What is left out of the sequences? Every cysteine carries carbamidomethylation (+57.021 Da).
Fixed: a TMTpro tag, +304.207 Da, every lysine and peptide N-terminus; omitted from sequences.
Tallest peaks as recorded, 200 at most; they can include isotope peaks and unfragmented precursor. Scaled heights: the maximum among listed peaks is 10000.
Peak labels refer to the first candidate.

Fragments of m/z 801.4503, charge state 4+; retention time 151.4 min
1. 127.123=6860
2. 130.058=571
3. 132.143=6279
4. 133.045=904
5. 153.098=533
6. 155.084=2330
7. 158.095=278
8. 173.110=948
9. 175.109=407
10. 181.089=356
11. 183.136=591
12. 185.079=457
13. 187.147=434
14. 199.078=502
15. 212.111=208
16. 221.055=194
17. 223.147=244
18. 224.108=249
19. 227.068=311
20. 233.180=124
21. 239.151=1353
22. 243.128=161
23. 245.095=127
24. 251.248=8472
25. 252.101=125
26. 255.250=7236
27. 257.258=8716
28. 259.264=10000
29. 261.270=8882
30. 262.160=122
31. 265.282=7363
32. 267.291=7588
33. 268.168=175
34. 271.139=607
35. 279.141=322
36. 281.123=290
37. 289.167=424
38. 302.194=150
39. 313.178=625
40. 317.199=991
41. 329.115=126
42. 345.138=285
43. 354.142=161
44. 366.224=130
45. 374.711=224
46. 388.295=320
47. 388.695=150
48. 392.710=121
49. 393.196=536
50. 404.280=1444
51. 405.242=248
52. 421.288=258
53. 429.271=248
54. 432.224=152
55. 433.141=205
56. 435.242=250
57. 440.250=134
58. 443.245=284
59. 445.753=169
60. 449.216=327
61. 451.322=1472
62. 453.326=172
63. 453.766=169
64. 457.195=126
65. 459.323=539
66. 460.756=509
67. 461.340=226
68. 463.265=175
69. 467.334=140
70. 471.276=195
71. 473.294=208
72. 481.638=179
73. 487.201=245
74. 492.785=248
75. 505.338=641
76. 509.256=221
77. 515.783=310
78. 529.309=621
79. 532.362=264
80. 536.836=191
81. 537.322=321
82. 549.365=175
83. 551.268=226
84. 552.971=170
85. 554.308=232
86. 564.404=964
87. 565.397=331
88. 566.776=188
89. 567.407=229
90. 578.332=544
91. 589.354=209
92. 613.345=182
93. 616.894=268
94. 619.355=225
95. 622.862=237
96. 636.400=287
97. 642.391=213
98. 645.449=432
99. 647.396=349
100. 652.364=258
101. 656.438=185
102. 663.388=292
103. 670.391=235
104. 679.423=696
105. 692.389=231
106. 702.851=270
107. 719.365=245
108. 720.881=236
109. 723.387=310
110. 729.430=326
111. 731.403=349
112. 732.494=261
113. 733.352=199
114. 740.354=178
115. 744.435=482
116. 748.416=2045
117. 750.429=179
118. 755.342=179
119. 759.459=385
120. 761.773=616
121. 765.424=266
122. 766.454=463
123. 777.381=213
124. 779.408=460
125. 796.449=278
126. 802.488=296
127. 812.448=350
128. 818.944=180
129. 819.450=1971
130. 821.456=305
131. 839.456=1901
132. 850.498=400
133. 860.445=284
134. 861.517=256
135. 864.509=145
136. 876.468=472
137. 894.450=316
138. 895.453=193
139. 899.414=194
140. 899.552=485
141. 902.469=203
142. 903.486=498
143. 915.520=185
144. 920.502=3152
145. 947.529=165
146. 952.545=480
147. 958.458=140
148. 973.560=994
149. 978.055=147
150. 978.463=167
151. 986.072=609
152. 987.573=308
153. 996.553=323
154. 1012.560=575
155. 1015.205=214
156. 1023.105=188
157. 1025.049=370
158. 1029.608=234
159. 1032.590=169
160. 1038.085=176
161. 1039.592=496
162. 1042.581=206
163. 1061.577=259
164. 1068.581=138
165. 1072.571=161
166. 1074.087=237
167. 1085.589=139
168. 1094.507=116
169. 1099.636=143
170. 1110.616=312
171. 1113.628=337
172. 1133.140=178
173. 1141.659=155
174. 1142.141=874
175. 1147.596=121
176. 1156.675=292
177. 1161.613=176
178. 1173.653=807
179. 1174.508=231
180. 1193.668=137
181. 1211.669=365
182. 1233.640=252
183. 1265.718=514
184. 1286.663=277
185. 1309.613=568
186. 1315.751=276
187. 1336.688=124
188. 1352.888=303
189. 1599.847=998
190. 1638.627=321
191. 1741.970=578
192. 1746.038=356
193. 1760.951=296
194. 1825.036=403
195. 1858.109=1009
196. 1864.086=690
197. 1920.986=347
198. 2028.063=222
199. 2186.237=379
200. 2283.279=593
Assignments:
- 451.322: y1
- 564.404: y2
- 679.423: y3
- 839.456: y4
- 952.545: y5
- 1039.592: y6
- 1110.616: y7
- 1211.669: y8
- 986.072: y12++
- 2186.237: y15
- 729.430: y15+++
- 2283.279: y16
- 1142.141: y16++
- 761.773: y16+++
- 404.280: b1
- 505.338: b2
- 748.416: b4
- 819.450: b5
- 920.502: b6
- 1161.613: b9
- 996.553: b14++
- 821.456: y4-H2O
- 1193.668: y8-H2O
- 1133.140: y16-H2O++
- 731.403: b4-NH3
- 903.486: b6-NH3
- 987.573: b14-H2O++
- 1038.085: b15-H2O++
- 1074.087: b16-NH3++
- 1173.653: b18-H2O++
- 127.123: reporter ion
- 132.143: reporter ion
Peptide: VTQDATPGSALDKVTASLCDLK - 0.99
Calculated monoisotopic mass: 3201.7737 Da
Matched intensity: 25%
Cleavages seen: 16 of 21
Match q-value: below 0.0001
Neutral mass: 3201.772 Da
Order not fixed by the main ion series: Q3-D4, G8-S9, L11-V14

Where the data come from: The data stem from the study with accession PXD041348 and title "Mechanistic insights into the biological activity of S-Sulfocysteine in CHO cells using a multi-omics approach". The biological material was derived from Cricetulus griseus. Experimental condition: run type: fraction series; strain: CHO-K1 GS; material: cells; extract: tryptic peptides, high pH reversed-phase fraction; fraction: fraction 3. Protease used: trypsin. The instrument was timsTOF Pro.